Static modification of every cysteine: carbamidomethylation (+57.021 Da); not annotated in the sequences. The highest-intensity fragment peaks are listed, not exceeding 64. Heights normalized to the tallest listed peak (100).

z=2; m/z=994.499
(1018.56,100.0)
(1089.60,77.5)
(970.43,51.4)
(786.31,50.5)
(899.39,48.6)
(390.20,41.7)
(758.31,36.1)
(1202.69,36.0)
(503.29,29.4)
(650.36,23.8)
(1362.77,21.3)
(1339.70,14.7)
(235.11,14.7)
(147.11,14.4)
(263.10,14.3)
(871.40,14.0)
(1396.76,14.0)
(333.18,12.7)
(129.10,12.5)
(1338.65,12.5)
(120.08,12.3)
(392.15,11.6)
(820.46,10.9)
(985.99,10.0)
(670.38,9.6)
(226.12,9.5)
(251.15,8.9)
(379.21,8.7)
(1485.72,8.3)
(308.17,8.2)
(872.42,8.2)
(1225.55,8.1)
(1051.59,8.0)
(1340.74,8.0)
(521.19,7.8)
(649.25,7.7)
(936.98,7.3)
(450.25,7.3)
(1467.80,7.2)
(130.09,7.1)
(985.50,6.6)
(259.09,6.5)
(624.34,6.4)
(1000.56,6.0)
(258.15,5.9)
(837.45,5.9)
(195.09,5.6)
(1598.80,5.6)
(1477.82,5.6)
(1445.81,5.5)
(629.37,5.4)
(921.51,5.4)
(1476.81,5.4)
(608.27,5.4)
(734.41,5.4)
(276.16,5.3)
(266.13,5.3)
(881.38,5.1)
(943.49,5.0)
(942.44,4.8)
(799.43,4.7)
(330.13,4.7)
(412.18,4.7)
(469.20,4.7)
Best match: DFEEAGHLAPTGLFLGGEK (confidence 99%)
Modifications: none
Formula: C90H134N22O29
Monoisotopic mass: 1986.9687 Da
Matched intensity: 86%
Bond coverage: 18 of 18
Source protein: Profilin-2 (PRF2, Q42418)
Taxon: Arabidopsis thaliana
Neutral mass: 1986.983 Da
Stretches of unproven order: none
Fragment assignments:
(1018.56,100.0) y(10)+
(1089.60,77.5) y(11)+
(970.43,51.4) b(9)+
(786.31,50.5) b(7)+
(899.39,48.6) b(8)+
(390.20,41.7) y(4)+
(758.31,36.1) a(7)+
(1202.69,36.0) y(12)+
(503.29,29.4) y(5)+
(650.36,23.8) y(6)+
(1362.77,21.3) unassigned
(1339.70,14.7) unassigned
(235.11,14.7) a(2)+
(147.11,14.4) y(1)+
(263.10,14.3) b(2)+
(871.40,14.0) a(8)+
(1396.76,14.0) y(14)+
(333.18,12.7) y(3)+
(129.10,12.5) y(1)-H2O+
(1338.65,12.5) b(13)+
(120.08,12.3) imm. F
(392.15,11.6) b(3)+
(820.46,10.9) y(8)+
(985.99,10.0) p-NH3++
(670.38,9.6) y(13)++
(226.12,9.5) unassigned
(251.15,8.9) internal HL
(379.21,8.7) internal AGHL
(1485.72,8.3) b(14)+
(308.17,8.2) internal GHL
(872.42,8.2) unassigned
(1225.55,8.1) b(12)+
(1051.59,8.0) unassigned
(1340.74,8.0) unassigned
(521.19,7.8) b(4)+
(649.25,7.7) b(6)+
(936.98,7.3) y(18)++
(450.25,7.3) unassigned
(1467.80,7.2) y(15)+
(130.09,7.1) y(1)-NH3+
(985.50,6.6) p-H2O++
(259.09,6.5) internal EE
(624.34,6.4) unassigned
(1000.56,6.0) y(10)-H2O+
(258.15,5.9) y(2)-H2O+
(837.45,5.9) unassigned
(195.09,5.6) internal GH
(1598.80,5.6) b(15)+
(1477.82,5.6) unassigned
(1445.81,5.5) unassigned
(629.37,5.4) unassigned
(921.51,5.4) y(9)+
(1476.81,5.4) unassigned
(608.27,5.4) unassigned
(734.41,5.4) y(15)++
(276.16,5.3) y(2)+
(266.13,5.3) internal AGH
(881.38,5.1) b(8)-H2O+
(943.49,5.0) unassigned
(942.44,4.8) a(9)+
(799.43,4.7) unassigned
(330.13,4.7) internal EEA
(412.18,4.7) unassigned
(469.20,4.7) unassigned

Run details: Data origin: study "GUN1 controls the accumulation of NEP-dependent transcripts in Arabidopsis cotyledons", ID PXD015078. Taxon: Arabidopsis thaliana. The sample: strain: Col-0; genotype: wild type; material: seedlings (cotyledons); treatment: lincomycin; time: 6 days after sowing; extract: soluble protein fraction. Digestion was done with trypsin. The instrument used was Q Exactive.